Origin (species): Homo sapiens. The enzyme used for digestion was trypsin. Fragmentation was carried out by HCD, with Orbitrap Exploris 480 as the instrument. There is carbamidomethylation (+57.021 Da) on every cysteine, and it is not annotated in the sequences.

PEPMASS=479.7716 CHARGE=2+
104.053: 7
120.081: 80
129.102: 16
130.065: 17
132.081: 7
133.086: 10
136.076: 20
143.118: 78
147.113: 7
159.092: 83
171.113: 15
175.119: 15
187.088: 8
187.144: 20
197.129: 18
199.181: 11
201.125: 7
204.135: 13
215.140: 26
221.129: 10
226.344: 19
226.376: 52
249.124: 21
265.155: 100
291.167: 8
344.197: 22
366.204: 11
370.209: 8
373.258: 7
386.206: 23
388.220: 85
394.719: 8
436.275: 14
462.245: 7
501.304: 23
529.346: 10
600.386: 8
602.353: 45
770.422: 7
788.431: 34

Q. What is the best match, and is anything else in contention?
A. GLWTLPSGK
Certainty: high, 99%

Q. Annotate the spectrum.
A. y1 (147.113); y2 (204.135); y3 (291.167); y4 (388.220); y5 (501.304); y6 (602.353); y7 (788.431); y7^2+ (394.719); b2 (171.113); y1-H2O (129.102); y4-H2O (370.209); y7-H2O (770.422); y7-NH3^2+ (386.206); a2 (143.118); internal TL-CO (187.144); internal TL-H2O (197.129); internal TL (215.140); immonium W (159.092)

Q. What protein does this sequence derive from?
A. Non-receptor tyrosine-protein kinase TNK1 (TNK1, Q13470), residues 133 to 141.